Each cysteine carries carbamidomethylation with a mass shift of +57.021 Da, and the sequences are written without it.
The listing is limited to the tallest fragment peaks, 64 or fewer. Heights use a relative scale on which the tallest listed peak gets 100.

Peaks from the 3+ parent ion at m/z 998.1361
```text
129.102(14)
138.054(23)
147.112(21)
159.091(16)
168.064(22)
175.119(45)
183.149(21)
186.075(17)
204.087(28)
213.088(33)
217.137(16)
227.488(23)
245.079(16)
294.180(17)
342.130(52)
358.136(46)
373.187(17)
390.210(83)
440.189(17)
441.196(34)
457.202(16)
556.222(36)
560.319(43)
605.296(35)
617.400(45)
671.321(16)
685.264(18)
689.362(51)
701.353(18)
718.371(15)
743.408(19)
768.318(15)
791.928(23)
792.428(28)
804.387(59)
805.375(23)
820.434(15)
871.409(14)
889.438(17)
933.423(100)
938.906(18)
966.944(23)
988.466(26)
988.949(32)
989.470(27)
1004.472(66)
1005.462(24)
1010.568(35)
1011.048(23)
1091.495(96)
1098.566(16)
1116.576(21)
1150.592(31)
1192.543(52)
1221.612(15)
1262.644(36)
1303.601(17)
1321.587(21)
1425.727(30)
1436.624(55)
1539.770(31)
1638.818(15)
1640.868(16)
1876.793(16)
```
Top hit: VLDNYLTSPLPDEVDETSAEDEGISQR, probability 99%
Molecular formula: C126H198N32O52
Calculated monoisotopic mass: 2991.3833 Da
Mass error: +1.1 ppm
Explained intensity: 57%
Backbone bonds with an ion: 14 of 26
Neutral mass: 2991.386 Da
Peak labels: 175.119 = y1, 213.088 = internal PD, 245.079 = internal DE, 342.130 = internal PDE, 373.187 = y3-NH3, 390.210 = y3, 441.196 = internal PDEV, 556.222 = internal PDEVD, 560.319 = y5, 605.296 = b5, 685.264 = internal PDEVDE, 689.362 = y6, 701.353 = b6-NH3, 718.371 = b6, 804.387 = y7, 889.438 = b8-NH3, 933.423 = y8, 938.906 = y17++, 1004.472 = y9, 1091.495 = y10, 1098.566 = b10-H2O, 1116.576 = b10, 1192.543 = y11, 1303.601 = y12-H2O, 1321.587 = y12, 1436.624 = y13, 1539.770 = b14-NH3, 1876.793 = y17

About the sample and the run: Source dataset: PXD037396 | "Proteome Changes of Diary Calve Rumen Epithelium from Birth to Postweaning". Material from Bos taurus was analysed. The peptides come from proteins digested with trypsin. Measured on Q Exactive HF (HCD).